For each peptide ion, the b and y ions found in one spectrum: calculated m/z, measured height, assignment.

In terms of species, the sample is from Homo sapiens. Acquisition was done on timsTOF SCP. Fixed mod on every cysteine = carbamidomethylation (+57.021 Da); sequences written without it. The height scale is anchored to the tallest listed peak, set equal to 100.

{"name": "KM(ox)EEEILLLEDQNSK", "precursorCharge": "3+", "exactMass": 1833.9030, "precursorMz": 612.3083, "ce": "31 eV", "data": {"296.140": [33, "y5++"],"348.188": [35, "y3"],"388.678": [44, "b6++"],"405.180": [14, "b3"],"417.204": [45, "y7++"],"445.220": [100, "b7++"],"473.746": [45, "y8++"],"476.246": [35, "y4"],"530.288": [49, "y9++"],"534.223": [27, "b4"],"591.273": [70, "y5"],"663.265": [26, "b5"],"720.316": [33, "y6"],"776.349": [62, "b6"],"833.400": [33, "y7"],"889.434": [78, "b7"],"946.484": [18, "y8"],"1002.518": [28, "b8"],"1359.671": [4, "b11"]}}

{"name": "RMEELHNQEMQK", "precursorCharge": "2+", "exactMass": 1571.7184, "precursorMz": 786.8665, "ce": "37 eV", "data": {"275.171": [54, "y2"],"288.149": [100, "b2"],"406.212": [76, "y3"],"417.191": [31, "b3"],"535.254": [68, "y4"],"546.234": [70, "b4"],"659.318": [80, "b5"],"663.313": [53, "y5"],"777.356": [57, "y6"],"796.377": [49, "b6"],"910.420": [53, "b7"],"914.415": [49, "y7"]}}

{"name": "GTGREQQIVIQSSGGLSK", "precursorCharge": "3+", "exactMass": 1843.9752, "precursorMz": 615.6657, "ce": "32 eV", "data": {"216.098": [62, "b3"],"274.656": [46, "y6++"],"347.229": [15, "y3"],"372.199": [30, "b4"],"379.183": [62, "b7++"],"382.201": [42, "y8++"],"404.250": [28, "y4"],"435.725": [41, "b8++"],"438.743": [66, "y9++"],"461.272": [35, "y5"],"485.259": [48, "b9++"],"548.304": [47, "y6"],"629.300": [19, "b6"],"635.336": [67, "y7"],"649.347": [53, "b12++"],"757.359": [48, "b7"],"763.394": [100, "y8"],"843.960": [30, "y16++"],"870.443": [27, "b8"],"876.479": [83, "y9"],"969.511": [27, "b9"],"975.547": [63, "y10"],"1082.595": [12, "b10"],"1088.631": [43, "y11"]}}

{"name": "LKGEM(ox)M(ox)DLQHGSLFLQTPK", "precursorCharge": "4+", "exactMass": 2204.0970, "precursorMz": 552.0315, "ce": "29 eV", "data": {"293.682": [89, "y5++"],"345.213": [72, "y3"],"428.250": [100, "b4"],"473.272": [56, "y4"],"564.314": [59, "y10++"],"575.286": [8, "b5"],"586.356": [63, "y5"],"608.278": [74, "b10++"],"628.343": [24, "y11++"],"636.789": [74, "b11++"],"680.305": [93, "b12++"],"684.885": [18, "y12++"],"722.321": [45, "b6"],"733.424": [31, "y6"],"736.847": [74, "b13++"],"742.399": [71, "y13++"],"810.381": [68, "b14++"]}}

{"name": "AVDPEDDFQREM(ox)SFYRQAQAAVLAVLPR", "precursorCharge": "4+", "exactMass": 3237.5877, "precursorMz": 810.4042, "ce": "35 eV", "data": {"286.140": [61, "b3"],"383.193": [54, "b4"],"385.256": [100, "y3"],"484.324": [49, "y4"],"512.235": [61, "b5"],"555.361": [95, "y5"],"668.445": [58, "y6"],"767.514": [64, "y7"],"768.817": [27, "b13++"],"838.551": [48, "y8"],"851.991": [6, "y15++"]}}

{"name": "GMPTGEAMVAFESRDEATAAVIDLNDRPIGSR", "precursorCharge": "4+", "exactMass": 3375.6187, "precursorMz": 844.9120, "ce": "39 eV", "data": {"343.209": [100, "y6++"],"387.170": [59, "b4"],"444.191": [75, "b5"],"514.286": [69, "y9++"],"644.271": [31, "b7"],"800.437": [17, "y7"],"874.380": [31, "b9"]}}

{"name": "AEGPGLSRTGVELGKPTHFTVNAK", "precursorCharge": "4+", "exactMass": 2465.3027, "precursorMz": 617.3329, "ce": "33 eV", "data": {"431.261": [40, "y4"],"507.772": [55, "y9++"],"525.267": [50, "b6"],"532.309": [56, "y5"],"571.819": [45, "y10++"],"600.330": [69, "y11++"],"656.872": [53, "y12++"],"679.377": [70, "y6"],"770.928": [35, "y14++"],"799.438": [100, "y15++"],"816.436": [61, "y7"],"869.448": [42, "b9"],"1014.537": [27, "y9"]}}

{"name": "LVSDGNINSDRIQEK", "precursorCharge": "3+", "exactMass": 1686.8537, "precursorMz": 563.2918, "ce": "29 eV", "data": {"276.155": [17, "y2"],"300.192": [6, "b3"],"404.214": [19, "y3"],"472.240": [16, "b5"],"495.254": [8, "y8++"],"517.298": [8, "y4"],"551.796": [14, "y9++"],"586.283": [12, "b6"],"586.289": [16, "b11++"],"608.818": [22, "y10++"],"637.328": [35, "y11++"],"673.399": [13, "y5"],"694.842": [32, "y12++"],"738.358": [100, "y13++"],"787.892": [64, "y14++"],"788.426": [9, "y6"],"875.458": [4, "y7"],"989.501": [3, "y8"],"1102.585": [9, "y9"]}}

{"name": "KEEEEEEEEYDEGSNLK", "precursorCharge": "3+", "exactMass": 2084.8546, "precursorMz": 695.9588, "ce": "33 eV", "data": {"260.197": [100, "y2"],"463.217": [83, "y8++"],"516.230": [65, "b4"],"518.293": [70, "y5"],"527.738": [55, "y9++"],"581.225": [65, "b9++"],"645.273": [41, "b5"],"647.336": [62, "y6"],"762.363": [93, "y7"],"774.315": [59, "b6"],"903.358": [33, "b7"],"925.426": [77, "y8"],"1032.400": [13, "b8"],"1054.469": [35, "y9"],"1161.443": [6, "b9"]}}

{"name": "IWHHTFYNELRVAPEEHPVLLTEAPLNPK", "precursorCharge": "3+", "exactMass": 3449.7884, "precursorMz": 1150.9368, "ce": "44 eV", "data": {"244.166": [65, "y2"],"437.230": [100, "b3"],"574.288": [85, "b4"],"639.382": [79, "y6"],"714.914": [83, "y13++"],"768.425": [90, "y7"],"834.426": [86, "b13++"],"947.473": [99, "b15++"],"982.557": [61, "y9"],"1080.524": [92, "b17++"],"1291.762": [38, "y12"],"1315.203": [49, "y23++"]}}